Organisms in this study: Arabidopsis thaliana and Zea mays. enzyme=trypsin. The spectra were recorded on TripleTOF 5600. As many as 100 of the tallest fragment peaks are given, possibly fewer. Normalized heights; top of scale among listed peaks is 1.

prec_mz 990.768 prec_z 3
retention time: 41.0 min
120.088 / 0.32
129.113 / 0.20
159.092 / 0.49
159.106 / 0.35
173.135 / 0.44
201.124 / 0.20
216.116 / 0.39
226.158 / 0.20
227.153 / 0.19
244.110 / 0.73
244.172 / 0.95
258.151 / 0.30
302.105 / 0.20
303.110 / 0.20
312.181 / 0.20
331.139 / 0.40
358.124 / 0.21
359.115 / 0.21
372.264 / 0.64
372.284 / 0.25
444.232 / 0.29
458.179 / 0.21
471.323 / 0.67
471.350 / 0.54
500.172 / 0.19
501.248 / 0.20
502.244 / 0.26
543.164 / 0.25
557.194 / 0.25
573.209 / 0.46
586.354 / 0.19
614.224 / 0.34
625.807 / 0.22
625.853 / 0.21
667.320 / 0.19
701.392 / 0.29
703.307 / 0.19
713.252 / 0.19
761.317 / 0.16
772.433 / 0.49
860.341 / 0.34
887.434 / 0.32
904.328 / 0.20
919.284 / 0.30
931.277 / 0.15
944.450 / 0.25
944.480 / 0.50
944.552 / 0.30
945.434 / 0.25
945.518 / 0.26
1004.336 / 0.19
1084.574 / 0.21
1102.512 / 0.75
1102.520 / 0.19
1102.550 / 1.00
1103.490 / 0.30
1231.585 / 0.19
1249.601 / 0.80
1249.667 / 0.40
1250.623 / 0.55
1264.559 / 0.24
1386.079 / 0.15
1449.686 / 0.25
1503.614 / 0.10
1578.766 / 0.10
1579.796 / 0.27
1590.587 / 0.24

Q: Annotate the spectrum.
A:
159.092,Imm-W
173.135,a(2)
201.124,b(2)
216.116,internal-GW-CO
226.158,y(2)-H2O
244.110,internal-GW
244.172,y(2)
258.151,b(3)
302.105,internal-DGE
331.139,internal-WGS
372.264,y(3)
444.232,b(4)
471.323,y(4)
501.248,b(5)
586.354,y(5)
701.392,y(6)
703.307,b(7)
772.433,y(7)
887.434,y(8)
944.480,y(9)
1084.574,y(11)-H2O
1102.550,y(11)
1231.585,y(12)-H2O
1249.601,y(12)
1250.623,y(12) isotope
1449.686,y(14)
1503.614,b(15)-H2O
1578.766,y(15)
1590.587,b(16)-H2O

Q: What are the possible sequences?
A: SLGWGSDDGEDGSEESIFGTGDADDVKPK (firm)